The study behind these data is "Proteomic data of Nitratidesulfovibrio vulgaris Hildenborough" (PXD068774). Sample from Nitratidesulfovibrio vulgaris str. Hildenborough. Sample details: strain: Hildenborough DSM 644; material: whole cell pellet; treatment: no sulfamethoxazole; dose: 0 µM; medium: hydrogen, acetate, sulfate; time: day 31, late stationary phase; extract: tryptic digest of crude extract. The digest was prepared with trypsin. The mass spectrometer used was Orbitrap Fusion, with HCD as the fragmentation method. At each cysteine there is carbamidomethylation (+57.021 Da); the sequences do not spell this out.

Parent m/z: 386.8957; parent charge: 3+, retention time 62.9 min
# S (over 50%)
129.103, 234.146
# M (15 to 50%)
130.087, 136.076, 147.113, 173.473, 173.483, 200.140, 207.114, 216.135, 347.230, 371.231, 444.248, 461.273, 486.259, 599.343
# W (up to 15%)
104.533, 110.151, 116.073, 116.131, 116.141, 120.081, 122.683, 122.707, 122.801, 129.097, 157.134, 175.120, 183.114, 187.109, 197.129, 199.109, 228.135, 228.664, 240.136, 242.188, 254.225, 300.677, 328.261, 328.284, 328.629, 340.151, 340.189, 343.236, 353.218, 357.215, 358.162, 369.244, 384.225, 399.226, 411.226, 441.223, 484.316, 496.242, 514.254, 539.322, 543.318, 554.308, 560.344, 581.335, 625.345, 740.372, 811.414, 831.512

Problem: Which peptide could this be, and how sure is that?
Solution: LKELDVNLSK, almost certain

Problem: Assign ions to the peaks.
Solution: 129.103: y1-H2O | 130.087: y1-NH3 | 147.113: y1 | 216.135: y2-H2O | 234.146: y2 | 242.188: b2 | 340.151: int ELD-H2O | 343.236: a3 | 347.230: y3 | 353.218: b3-H2O | 358.162: int ELD | 371.231: b3 | 444.248: y4-NH3 | 461.273: y4 | 484.316: b4 | 486.259: int KELD | 543.318: y5-NH3 | 560.344: y5 | 581.335: b5-H2O | 599.343: b5

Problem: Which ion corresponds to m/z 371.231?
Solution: The peak at m/z 371.231 is b3: the first 3 residues (LKE), charge 1+.